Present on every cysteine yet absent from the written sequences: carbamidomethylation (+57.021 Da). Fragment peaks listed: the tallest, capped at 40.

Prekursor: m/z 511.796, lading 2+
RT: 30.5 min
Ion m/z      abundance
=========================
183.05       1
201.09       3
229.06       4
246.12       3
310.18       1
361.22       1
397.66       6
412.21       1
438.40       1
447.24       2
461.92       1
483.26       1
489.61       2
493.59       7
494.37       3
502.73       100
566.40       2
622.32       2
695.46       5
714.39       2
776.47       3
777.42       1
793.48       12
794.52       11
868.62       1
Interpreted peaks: a2 = 201.09 | b2 = 229.06 | b3-H2O = 310.18 | y6^2 = 397.66 | precursor-H2O^2 = 502.73 | y4 = 566.40 | y5 = 695.46 | b6-H2O = 714.39 | y6-H2O = 776.47 | y6 = 794.52
Best match: EVVEQFK[Label:13C(6)15N(2)]K[Label:13C(6)15N(2)]
How sure: 0.99
Modifications: a heavy SILAC label on K7 and a heavy SILAC label on K8; Elemental formula: C34[13C]12H75N7[15N]4O14; Calculated mass: 1021.5779 Da; Bond coverage: 3 of 7; Protein's organism: Staphylococcus aureus; Observed mass: 1021.577 Da; Residues whose order the peaks leave open: E1-V2, Q5-K8

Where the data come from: The origin of the sample is Staphylococcus aureus subsp. aureus str. Newman. Proteins were proteolysed with trypsin. Fragmentation technique: CID. Fragment masses are of low resolution, good to about 0.5 m/z.